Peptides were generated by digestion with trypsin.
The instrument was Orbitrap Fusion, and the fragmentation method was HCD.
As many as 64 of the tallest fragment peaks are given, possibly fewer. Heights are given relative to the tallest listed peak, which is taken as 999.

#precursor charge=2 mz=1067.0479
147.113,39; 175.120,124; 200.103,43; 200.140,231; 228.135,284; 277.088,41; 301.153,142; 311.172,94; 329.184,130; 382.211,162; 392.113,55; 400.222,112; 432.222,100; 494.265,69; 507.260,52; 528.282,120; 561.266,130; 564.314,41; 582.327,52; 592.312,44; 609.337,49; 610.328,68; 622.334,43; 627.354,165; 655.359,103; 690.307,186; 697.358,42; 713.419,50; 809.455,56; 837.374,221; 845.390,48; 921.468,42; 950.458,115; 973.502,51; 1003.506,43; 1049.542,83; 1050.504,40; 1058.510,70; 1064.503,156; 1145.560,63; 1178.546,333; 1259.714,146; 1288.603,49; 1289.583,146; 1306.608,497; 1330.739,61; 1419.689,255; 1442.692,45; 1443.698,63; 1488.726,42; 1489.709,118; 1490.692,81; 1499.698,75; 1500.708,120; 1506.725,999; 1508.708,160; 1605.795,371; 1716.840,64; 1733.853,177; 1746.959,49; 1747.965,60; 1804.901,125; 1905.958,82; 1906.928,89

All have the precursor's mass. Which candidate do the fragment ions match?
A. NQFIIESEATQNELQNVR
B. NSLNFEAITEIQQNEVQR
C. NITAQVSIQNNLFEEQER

C, peptide NITAQVSIQNNLFEEQER.

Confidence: probable
Annotation: y1 at 175.120; internal-AQ at 200.103; a2 at 200.140; b2 at 228.135; internal-TAQ at 301.153; b3-H2O at 311.172; b3 at 329.184; b4-H2O at 382.211; b4 at 400.222; y3 at 432.222; b5 at 528.282; y4 at 561.266; b6-H2O at 609.337; b6-NH3 at 610.328; b6 at 627.354; y5 at 690.307; b7-NH3 at 697.358; b8-H2O at 809.455; y6 at 837.374; y7 at 950.458; precursor-NH3 2+ at 1058.510; y8 at 1064.503; y9 at 1178.546; y10-H2O at 1288.603; y10-NH3 at 1289.583; y10 at 1306.608; y11 at 1419.689; y12-H2O at 1488.726; y12-NH3 at 1489.709; y12 at 1506.725; y13 at 1605.795; y14-NH3 at 1716.840; y14 at 1733.853; y15 at 1804.901; y16 at 1905.958